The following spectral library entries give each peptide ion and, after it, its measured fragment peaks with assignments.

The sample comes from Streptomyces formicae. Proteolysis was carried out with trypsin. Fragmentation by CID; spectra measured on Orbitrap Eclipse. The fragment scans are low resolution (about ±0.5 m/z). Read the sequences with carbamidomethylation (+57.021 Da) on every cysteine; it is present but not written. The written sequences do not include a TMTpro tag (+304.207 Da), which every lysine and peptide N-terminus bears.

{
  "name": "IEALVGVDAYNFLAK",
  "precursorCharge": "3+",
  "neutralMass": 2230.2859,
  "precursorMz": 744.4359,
  "masses": [388.3, 415.8, 444.3, 450.3, 451.3, 452.3, 493.8, 494.4, 504.4, 521.4, 522.3, 523.3, 530.3, 551.3, 586.8, 587.3, 597.4, 617.5, 618.4, 620.2, 631.3, 635.5, 636.4, 668.4, 668.9, 683.9, 725.4, 726.3, 727.4, 731.4, 732.6, 733.1, 782.5, 783.5, 790.0, 795.4, 798.9, 799.5, 830.5, 831.4, 846.4, 847.1, 854.9, 855.4, 856.0, 878.1, 879.5, 882.5, 883.0, 887.5, 891.0, 891.5, 896.6, 897.5, 951.4, 986.6, 987.5, 1059.6, 1101.6, 1172.7, 1173.7, 1230.6, 1335.7, 1336.7],
  "heights": [4, 2, 3, 3, 54, 6, 10, 2, 4, 3, 58, 9, 2, 4, 13, 7, 2, 3, 2, 2, 2, 29, 4, 12, 6, 2, 5, 5, 3, 6, 4, 3, 10, 2, 2, 2, 100, 62, 12, 3, 2, 8, 2, 48, 41, 2, 2, 3, 2, 3, 32, 32, 8, 2, 2, 12, 3, 3, 2, 6, 4, 2, 5, 2],
  "ion": ["", "", "", "", "y1", "y1 13C", "b7^2", "", "y2-H2O", "", "y2", "y2 13C", "", "b8^2", "b9^2", "", "", "y3-H2O", "", "", "", "y3", "y3 13C", "b10^2", "", "", "b11^2", "", "", "b4", "", "", "y4", "y4 13C", "", "", "b12^2", "", "b5", "b5 13C", "b13-H2O^2", "", "", "b13^2", "", "", "", "", "", "b6", "b14^2", "", "y5", "y5 13C", "", "b7", "b7 13C", "y6", "b8", "b9", "b9 13C", "", "b10", "b10 13C"]
}
Posterior probability: 99%